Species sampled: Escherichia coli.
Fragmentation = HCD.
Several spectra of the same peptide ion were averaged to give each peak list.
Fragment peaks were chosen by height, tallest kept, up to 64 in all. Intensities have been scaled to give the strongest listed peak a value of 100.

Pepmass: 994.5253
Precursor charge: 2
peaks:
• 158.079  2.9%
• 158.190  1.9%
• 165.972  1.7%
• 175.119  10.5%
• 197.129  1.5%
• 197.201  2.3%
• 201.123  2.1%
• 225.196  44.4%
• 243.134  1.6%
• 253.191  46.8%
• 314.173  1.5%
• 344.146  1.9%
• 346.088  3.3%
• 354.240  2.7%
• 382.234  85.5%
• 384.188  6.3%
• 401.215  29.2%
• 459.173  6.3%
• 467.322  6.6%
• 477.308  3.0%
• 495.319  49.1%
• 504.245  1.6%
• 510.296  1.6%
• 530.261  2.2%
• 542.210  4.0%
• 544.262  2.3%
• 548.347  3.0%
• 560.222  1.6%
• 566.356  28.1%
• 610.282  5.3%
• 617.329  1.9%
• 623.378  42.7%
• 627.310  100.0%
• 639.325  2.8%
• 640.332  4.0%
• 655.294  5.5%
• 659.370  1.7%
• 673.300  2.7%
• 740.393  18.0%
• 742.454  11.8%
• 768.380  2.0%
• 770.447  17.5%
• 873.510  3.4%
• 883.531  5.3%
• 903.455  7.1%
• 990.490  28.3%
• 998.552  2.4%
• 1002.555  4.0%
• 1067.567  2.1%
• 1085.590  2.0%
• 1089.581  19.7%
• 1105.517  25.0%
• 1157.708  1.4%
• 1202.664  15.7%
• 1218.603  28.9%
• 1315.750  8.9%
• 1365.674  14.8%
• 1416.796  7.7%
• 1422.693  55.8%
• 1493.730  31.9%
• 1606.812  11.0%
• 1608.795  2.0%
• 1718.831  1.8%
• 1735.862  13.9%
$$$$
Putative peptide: IDDDLTLLSETLEEVL(+14.02)R (90%)
Modifications: methylation on L16
Molecular formula: C86H146N20O33
Theoretical neutral mass: 1987.0361 Da
Bonds covered: 10 of 16
Species: Escherichia coli
Order taken from the database: I1-D3, T11-L12, E13-L16
Matched peaks:
| m/z | ion |
|---|---|
| 175.119 | y1 |
| 201.123 | a2 |
| 344.146 | b3 |
| 459.173 | b4 |
| 655.294 | b6-H2O |
| 659.370 | y5 |
| 673.300 | b6 |
| 768.380 | b7-H2O |
| 873.510 | y7 |
| 1002.555 | y8 |
| 1089.581 | y9 |
| 1202.664 | y10 |
| 1315.750 | y11 |
| 1416.796 | y12 |